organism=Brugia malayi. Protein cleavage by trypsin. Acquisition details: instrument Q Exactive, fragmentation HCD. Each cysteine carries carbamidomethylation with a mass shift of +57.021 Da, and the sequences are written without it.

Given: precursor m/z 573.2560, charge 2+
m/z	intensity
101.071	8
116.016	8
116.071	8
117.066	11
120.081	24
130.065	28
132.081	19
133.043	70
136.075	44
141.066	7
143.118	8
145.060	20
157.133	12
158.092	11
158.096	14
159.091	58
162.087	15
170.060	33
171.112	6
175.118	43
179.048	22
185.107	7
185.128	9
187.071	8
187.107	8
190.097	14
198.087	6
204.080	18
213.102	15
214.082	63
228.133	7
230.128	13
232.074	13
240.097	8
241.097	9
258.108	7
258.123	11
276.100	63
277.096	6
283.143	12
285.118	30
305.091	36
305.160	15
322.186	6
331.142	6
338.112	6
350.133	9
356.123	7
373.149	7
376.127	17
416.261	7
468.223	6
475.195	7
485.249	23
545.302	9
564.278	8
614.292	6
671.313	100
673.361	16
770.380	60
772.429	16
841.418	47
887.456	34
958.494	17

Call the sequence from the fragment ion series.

For precursor m/z 573.2560 and charge 2+: neutral mass 1144.497 Da.

y ions, from the C-terminus, starting at water plus a proton (19.018):
y1 175.118: +156.100 = R
y2 322.186: +147.068 = F
y3 485.249: +163.063 = Y
y4 614.292: +129.043 = E
y5 671.313: +57.021 = G
y6 770.380: +99.067 = V
y7 841.418: +71.038 = A
Subtract the last y ion from the whole peptide (MH+): 304.09 = an open gap

b ions, from the N-terminus, starting at a proton (1.007):
b2 145.060: +144.053 = a gap that fits G + S (order open)
b3 305.091: +160.031 = C(+57.02)
b4 376.127: +71.036 = A
b5 475.195: +99.068 = V

Partial sequence: <gap 144.053>CAVGEYFR.

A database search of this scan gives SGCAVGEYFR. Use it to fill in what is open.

144.053: SG, 144.053 by calculation
Peptide mass: 1144.497 Da (calculated).

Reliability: confident
Explained peaks: y1 = 175.118, y2 = 322.186, y3 = 485.249, y4 = 614.292, y5 = 671.313, y6 = 770.380, y7 = 841.418, b2 = 145.060, b3 = 305.091, b4 = 376.127, b5 = 475.195, y1-NH3 = 158.092, y2-NH3 = 305.160, y3-NH3 = 468.223, a2 = 117.066, a3 = 277.096, int. AVG = 228.133, int. CAV = 331.142, int. GEY = 350.133, imm. F = 120.081, imm. C(cam) = 133.043, imm. Y = 136.075